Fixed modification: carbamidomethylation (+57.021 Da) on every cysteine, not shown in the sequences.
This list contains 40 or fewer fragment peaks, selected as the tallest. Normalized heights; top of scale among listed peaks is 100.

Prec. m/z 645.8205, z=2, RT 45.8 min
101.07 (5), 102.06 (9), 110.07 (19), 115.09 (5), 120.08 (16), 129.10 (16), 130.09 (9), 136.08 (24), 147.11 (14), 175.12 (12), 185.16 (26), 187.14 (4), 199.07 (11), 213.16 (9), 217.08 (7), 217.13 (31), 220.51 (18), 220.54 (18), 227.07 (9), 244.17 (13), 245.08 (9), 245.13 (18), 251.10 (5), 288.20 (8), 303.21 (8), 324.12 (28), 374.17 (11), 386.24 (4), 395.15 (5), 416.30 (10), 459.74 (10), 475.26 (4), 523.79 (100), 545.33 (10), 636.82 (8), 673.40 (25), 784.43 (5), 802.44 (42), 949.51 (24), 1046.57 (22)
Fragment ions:
147.11 y1 +K
303.21 y2 +R
416.30 y3 +L
545.33 y4 +E
673.40 y5 +Q
802.44 y6 +E
949.51 y7 +F
475.26 y7++
1046.57 y8 +P
523.79 y8++
245.08 b2 +ED
129.10 y1-H2O
130.09 y1-NH3
784.43 y6-H2O
227.07 b2-H2O
324.12 b3-H2O
102.06 a1
217.08 a2
636.82 parent-H2O++
217.13 int. PF-CO
245.13 int. PF
374.17 int. PFE
101.07 Imm-Q
120.08 Imm-F
What it could be:
1. EDPFEQELRK: 99%
Modifications: none | Calculated monoisotopic mass: 1289.6252 Da | Explained intensity: 70% | Bond coverage: 8 of 9 | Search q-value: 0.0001 | Protein: Aspartyl beta-hydroxylase, isoform L (Asph, A0A0B4KFS5) | Location: 567-576 | Species: Drosophila melanogaster | Residues whose order the peaks leave open: E1-D2

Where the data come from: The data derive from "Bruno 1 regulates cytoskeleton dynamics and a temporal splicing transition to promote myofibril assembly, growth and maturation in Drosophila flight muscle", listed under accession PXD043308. The sample was taken from Drosophila melanogaster. Experimental condition: material: flight muscle. The protease used was trypsin. Fragmentation by HCD; spectra measured on Q Exactive HF.